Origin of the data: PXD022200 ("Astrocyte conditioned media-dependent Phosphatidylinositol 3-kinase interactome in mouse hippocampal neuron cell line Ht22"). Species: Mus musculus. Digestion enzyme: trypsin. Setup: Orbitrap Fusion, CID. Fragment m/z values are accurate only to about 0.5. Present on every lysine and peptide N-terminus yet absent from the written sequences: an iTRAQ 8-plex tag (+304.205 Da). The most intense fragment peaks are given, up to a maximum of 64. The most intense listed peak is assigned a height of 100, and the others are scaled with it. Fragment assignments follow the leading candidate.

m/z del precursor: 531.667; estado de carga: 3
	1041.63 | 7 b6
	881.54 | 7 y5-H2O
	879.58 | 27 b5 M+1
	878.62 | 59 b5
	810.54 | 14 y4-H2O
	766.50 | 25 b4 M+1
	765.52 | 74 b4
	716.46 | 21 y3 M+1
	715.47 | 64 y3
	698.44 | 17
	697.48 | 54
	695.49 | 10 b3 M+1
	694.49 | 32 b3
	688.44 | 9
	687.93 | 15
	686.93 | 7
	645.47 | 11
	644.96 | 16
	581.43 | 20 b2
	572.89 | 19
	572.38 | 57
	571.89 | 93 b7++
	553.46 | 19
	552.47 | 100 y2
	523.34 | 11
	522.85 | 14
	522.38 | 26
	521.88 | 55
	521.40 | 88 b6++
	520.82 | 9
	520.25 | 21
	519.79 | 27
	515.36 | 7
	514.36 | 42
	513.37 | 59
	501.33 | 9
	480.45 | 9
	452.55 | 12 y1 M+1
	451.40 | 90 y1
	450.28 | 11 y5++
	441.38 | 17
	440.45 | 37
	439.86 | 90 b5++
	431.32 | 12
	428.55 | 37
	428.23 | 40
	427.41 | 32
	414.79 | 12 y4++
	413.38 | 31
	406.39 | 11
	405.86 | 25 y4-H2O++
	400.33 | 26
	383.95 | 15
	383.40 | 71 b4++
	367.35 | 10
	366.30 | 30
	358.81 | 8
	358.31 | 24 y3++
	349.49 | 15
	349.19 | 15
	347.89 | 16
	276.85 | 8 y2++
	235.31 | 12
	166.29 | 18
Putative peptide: YLIALYTK
Conf.: 99%
Calculated mass: 1591.9799 Da
Cleavages seen: 6 of 7
Protein's organism: Mus musculus
Order not shown by the fragments: Y1-L2